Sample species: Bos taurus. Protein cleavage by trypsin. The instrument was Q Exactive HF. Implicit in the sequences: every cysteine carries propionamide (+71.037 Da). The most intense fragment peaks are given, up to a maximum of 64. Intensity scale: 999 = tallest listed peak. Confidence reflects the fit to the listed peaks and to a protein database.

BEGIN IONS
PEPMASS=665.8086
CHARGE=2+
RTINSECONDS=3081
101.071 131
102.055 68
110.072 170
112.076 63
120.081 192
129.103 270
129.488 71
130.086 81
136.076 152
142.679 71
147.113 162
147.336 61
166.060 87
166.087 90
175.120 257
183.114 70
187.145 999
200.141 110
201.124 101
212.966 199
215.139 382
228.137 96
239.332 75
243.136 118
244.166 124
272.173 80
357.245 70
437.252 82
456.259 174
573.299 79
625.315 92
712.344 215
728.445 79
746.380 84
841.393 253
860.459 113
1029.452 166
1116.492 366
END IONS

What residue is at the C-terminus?
Residue: arginine (R).

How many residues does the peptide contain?
Peptide length = 11 residues.

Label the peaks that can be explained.
y(1) 175.120
y(4) 625.315
y(5) 712.344
y(6) 841.393
y(8) 1029.452
y(9) 1116.492
b(2) 215.139
a(2) 187.145
int(LS-18) 183.114
int(LS) 201.124
immonium E 102.055
immonium Y 136.076

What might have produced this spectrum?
{"TLSGMESYCIR": "99%"}